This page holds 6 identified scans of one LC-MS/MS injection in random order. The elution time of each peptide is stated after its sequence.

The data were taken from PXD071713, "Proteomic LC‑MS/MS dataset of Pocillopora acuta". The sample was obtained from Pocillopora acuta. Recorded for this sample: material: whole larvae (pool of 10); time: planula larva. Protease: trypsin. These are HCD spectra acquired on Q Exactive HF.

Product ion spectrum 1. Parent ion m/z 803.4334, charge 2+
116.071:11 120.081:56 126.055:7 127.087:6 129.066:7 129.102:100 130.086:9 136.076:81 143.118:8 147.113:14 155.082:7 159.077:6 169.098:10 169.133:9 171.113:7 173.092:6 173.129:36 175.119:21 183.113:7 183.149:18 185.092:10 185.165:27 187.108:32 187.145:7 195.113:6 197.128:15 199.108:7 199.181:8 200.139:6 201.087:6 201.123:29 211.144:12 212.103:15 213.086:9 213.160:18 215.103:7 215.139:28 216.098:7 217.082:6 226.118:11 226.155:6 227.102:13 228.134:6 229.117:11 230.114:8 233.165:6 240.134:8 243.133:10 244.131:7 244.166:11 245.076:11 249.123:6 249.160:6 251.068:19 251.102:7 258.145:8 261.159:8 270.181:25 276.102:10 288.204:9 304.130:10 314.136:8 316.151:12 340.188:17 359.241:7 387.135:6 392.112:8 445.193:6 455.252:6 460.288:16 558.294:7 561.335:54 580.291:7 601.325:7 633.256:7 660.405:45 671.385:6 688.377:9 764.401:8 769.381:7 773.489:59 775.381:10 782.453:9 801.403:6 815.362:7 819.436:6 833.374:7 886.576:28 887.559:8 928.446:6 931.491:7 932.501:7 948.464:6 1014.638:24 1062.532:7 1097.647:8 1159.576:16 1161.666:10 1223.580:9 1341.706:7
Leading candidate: SLDEM[Oxidation]QLLVTTARL 99%
Peak assignments:
773.489 → y7
561.335 → y5
660.405 → y6
173.129 → a2
201.123 → b2
886.576 → y8
1014.638 → y9
460.288 → y4
316.151 → b3
1161.666 → y10
288.204 → y2
392.112 → internal-DEM[Oxidation]
359.241 → y3
183.113 → b2-H2O
815.362 → b7-H2O
833.374 → b7
445.193 → b4
928.446 → b8-H2O
Recorded at 39.8 min

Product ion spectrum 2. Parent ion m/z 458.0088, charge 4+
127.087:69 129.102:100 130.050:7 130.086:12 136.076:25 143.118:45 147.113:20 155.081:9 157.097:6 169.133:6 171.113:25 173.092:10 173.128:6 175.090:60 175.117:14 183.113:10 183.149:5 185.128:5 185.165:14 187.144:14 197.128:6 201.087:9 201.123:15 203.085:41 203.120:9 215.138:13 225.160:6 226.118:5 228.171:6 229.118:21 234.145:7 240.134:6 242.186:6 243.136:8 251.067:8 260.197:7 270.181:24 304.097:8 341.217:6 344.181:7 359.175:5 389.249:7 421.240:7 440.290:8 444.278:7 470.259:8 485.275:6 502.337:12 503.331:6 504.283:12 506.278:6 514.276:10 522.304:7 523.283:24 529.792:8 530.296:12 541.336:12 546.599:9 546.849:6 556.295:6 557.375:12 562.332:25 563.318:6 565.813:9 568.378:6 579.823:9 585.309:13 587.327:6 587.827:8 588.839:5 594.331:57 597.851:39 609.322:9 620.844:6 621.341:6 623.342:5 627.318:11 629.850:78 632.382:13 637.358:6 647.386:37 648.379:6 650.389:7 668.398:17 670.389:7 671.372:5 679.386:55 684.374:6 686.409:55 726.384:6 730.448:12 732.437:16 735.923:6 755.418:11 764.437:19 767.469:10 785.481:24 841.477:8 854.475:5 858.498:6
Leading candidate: AMVGIVAGGGRIDKPM[Oxidation]LK 99%
Peak assignments:
129.102 → y1-H2O
629.850 → y12 2+
175.090 → a2
594.331 → y11 2+
679.386 → y13 2+
203.085 → b2
597.851 → y12-CH4SO 2+
647.386 → y13-CH4SO 2+
562.332 → y11-CH4SO 2+
270.181 → internal-VGI
147.113 → y1
764.437 → y15 2+
732.437 → y15-CH4SO 2+
632.382 → y5
130.086 → y1-NH3
504.283 → y4
565.813 → y10 2+
670.389 → y13-H2O 2+
260.197 → y2
485.275 → b11 2+
341.217 → internal-GIVA
735.923 → y14 2+
621.341 → y12-NH3 2+
242.186 → y2-H2O
620.844 → y12-H2O 2+
568.378 → y5-CH4SO
359.175 → b4
Recorded at 26.6 min

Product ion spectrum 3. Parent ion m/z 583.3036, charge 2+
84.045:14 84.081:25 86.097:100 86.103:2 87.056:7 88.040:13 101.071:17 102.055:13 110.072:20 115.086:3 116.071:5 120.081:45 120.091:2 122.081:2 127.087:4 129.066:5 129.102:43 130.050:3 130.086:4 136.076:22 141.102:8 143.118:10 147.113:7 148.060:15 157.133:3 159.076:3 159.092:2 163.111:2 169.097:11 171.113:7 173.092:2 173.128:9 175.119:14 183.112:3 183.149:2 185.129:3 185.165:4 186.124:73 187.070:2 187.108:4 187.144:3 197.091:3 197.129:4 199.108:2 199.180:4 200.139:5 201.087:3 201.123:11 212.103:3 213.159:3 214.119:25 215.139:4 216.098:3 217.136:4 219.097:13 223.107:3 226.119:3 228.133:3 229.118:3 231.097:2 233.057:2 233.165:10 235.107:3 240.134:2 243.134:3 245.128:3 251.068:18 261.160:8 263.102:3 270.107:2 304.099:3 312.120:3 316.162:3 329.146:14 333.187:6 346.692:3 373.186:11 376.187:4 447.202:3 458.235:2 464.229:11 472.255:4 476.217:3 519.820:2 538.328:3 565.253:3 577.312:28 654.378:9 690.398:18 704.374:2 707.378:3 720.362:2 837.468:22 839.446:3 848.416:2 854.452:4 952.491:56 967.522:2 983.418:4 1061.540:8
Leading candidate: NVDFIIMGTR 99%
Peak assignments:
86.097 → Imm-L/I
186.124 → a2
952.491 → y8
120.081 → Imm-F
577.312 → y5
214.119 → b2
837.468 → y7
690.398 → y6
175.119 → y1
329.146 → b3
88.040 → Imm-D
464.229 → y4
233.165 → internal-FI-CO
261.160 → internal-FI
87.056 → a1
333.187 → y3
376.187 → internal-DFI
312.120 → b3-NH3
263.102 → internal-DF
447.202 → y4-NH3
159.076 → internal-GT
316.162 → y3-NH3
235.107 → internal-DF-CO
476.217 → b4
197.091 → b2-NH3
Recorded at 37.9 min

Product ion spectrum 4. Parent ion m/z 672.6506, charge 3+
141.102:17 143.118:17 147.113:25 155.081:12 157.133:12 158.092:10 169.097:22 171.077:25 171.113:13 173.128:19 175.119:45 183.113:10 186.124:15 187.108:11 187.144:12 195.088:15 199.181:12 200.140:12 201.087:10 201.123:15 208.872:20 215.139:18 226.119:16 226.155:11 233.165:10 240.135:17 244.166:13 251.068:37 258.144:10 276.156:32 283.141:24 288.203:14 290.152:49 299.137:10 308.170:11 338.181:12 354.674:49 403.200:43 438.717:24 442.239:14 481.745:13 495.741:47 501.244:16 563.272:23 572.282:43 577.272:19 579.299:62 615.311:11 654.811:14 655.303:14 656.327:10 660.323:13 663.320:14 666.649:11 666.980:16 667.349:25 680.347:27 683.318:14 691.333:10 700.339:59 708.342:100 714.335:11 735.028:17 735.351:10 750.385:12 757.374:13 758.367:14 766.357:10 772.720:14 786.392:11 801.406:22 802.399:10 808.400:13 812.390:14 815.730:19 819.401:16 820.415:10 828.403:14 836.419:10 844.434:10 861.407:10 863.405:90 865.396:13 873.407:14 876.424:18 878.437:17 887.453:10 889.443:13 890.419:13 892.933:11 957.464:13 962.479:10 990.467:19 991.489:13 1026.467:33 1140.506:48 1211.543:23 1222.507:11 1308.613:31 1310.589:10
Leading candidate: DRGLHEPANYYQAYYR 99%
Peak assignments:
708.342 → b6
863.405 → y6
579.299 → b5
700.339 → y5
290.152 → b5 2+
354.674 → b6 2+
1140.506 → y8
495.741 → b9 2+
175.119 → y1
403.200 → b7 2+
572.282 → y4
1026.467 → y7
1308.613 → y10
680.347 → a6
283.141 → internal-PAN
438.717 → b8 2+
1211.543 → y9
169.097 → internal-PA
990.467 → b9
577.272 → b10 2+
876.424 → b8
143.118 → internal-GL-CO
141.102 → internal-PA-CO
501.244 → y3
666.980 → precursor-NH3 3+
683.318 → y5-NH3
442.239 → b4
654.811 → y10 2+
171.113 → internal-GL
338.181 → y2
666.649 → precursor-H2O 3+
308.170 → internal-GLH
158.092 → y1-NH3
962.479 → a9
Recorded at 24.3 min

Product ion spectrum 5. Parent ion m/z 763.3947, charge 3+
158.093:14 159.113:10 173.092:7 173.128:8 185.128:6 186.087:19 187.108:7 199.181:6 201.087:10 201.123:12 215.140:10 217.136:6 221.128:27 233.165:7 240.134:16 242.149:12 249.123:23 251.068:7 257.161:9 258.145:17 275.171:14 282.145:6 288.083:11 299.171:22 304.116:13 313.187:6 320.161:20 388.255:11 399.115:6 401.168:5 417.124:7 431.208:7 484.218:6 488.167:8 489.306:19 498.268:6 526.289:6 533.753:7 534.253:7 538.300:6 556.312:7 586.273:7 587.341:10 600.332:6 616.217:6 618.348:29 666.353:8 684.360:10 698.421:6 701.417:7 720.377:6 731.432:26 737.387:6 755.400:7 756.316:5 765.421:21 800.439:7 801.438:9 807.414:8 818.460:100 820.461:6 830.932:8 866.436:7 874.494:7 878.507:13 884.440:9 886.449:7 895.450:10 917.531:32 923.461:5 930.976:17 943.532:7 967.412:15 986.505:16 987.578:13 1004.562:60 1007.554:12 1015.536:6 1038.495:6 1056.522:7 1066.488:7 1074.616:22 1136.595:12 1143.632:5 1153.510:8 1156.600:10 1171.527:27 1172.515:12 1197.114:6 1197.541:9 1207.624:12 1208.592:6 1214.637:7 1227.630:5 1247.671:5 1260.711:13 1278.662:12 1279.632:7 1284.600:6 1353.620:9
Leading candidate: EKNALQAEGDDLSVSLETLQK 99%
Peak assignments:
818.460 → y7
1004.562 → y9
917.531 → y8
618.348 → y5
1171.527 → b11
731.432 → y6
299.171 → internal-NAL
186.087 → internal-NA
489.306 → y4
258.145 → b2
240.134 → b2-H2O
158.093 → internal-NA-CO
275.171 → y2
242.149 → internal-LQ
201.123 → internal-LS
288.083 → internal-GDD
388.255 → y3
215.140 → internal-TL
201.087 → internal-AE
159.113 → internal-SV-CO
684.360 → b6
257.161 → y2-H2O
801.438 → y7-NH3
1353.620 → b13-H2O
884.440 → b8
666.353 → b6-H2O
173.128 → internal-LS-CO
1153.510 → b11-H2O
755.400 → b7
173.092 → internal-AE-CO
417.124 → internal-EGDD
187.108 → internal-SV
800.439 → y7-H2O
866.436 → b8-H2O
556.312 → b5
586.273 → b11 2+
185.128 → internal-AL
1038.495 → b10-H2O
538.300 → b5-H2O
313.187 → internal-ALQ
1284.600 → b12
720.377 → y20 3+
600.332 → y5-H2O
737.387 → b7-H2O
401.168 → internal-GDDL
923.461 → y17 2+
Recorded at 35.9 min

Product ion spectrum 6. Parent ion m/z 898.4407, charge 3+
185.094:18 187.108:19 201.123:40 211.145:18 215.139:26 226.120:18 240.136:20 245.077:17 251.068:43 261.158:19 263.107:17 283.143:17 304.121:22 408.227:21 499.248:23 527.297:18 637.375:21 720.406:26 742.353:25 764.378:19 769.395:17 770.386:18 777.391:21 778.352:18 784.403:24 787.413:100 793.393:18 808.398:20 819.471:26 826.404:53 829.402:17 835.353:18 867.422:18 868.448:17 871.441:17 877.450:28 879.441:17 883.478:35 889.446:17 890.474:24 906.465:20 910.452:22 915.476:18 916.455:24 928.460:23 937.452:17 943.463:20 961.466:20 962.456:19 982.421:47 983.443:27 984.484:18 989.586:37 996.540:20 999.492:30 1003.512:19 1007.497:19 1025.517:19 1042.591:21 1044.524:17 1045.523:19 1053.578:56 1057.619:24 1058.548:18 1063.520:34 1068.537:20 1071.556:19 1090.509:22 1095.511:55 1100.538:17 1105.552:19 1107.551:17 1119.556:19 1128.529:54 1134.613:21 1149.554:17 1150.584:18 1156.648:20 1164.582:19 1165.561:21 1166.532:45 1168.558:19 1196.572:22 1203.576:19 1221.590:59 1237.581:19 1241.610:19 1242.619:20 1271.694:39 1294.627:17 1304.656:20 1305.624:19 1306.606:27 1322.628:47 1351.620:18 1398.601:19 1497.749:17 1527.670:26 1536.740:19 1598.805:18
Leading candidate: KFDTNGDGFITSDELGLVM[Oxidation]KTFGGK 99%
Peak assignments:
1053.578 → y10
1095.511 → b10
982.421 → b9
989.586 → y10-CH4SO
883.478 → y8
1527.670 → b14
720.406 → y7-CH4SO
819.471 → y8-CH4SO
784.403 → y7
1196.572 → b11
637.375 → y6
408.227 → y4
996.540 → y9
187.108 → y2-NH3
261.158 → y3
1007.497 → y19-NH3 2+
1398.601 → b13
1168.558 → a11
835.353 → b8
527.297 → y10 2+
1598.805 → y15
1044.524 → y20 2+
1497.749 → y14
Recorded at 41.4 min